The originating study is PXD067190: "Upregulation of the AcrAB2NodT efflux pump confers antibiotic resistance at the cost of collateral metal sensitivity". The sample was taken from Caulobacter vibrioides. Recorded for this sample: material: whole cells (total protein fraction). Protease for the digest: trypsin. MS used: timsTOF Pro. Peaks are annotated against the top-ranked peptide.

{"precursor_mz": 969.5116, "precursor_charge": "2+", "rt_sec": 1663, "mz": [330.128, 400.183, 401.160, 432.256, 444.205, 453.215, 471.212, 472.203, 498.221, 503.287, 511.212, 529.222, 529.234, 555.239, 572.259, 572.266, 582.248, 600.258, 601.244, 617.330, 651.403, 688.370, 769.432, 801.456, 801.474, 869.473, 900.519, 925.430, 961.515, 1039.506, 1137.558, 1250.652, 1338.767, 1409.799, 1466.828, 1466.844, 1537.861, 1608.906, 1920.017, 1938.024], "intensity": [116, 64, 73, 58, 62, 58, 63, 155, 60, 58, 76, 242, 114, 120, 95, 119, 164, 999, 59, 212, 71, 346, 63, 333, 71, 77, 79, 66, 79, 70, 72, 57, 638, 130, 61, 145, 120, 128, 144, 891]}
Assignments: 432.26 = y4, 503.29 = y5, 617.33 = y6, 688.37 = y7, 801.46 = y8, 900.52 = y9, 1338.77 = y13, 1409.80 = y14, 1466.83 = y15, 1537.86 = y16, 769.43 = y16^2+, 1608.91 = y17, 869.47 = y18^2+, 330.13 = b3, 401.16 = b4, 472.20 = b5, 529.22 = b6, 600.26 = b7, 925.43 = b10, 1137.56 = b12, 1250.65 = b13, 511.21 = b6-H2O, 582.25 = b7-H2O, 444.21 = a5, 572.27 = a7, 1938.02 = prec, 651.40 = internal PLDIVI
Proposed sequence: AEEAAGAPLDIVIANAGVTR [almost certain]
Monoisotopic mass: 1937.0218 Da
Mass error: -6.8 ppm
Intensity explained: 83%
Bond coverage: 13 of 19
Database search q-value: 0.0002
Source protein: 3-oxoacyl-[acyl-carrier-protein] reductase (fabG, A0A290MWV4)
Residues: 74-93
Organism: Caulobacter vibrioides